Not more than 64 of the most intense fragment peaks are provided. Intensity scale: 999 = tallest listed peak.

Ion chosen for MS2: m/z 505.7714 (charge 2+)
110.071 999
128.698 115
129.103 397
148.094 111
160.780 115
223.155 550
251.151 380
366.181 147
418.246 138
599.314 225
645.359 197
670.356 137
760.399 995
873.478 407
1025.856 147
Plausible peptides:
* HLDQVATAR, 99%
Mods: none | Theoretical neutral mass: 1009.5305 Da | Mass error: -2.2 ppm | Matched intensity: 75% | Bonds covered: 4 of 8 | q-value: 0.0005 | From protein: Proto-oncogene vav (Vav1, P27870) | Neutral mass: 1009.528 Da | Order taken from the database: Q4-V5, A6-R9
Fragment matches: 110.071 imm H | 223.155 a2 | 251.151 b2 | 366.181 b3 | 418.246 y4 | 645.359 y6 | 760.399 y7 | 873.478 y8

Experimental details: The specimen is from Mus musculus. Protein cleavage by trypsin. Instrument used: Orbitrap Exploris 480. Fragmentation used: HCD.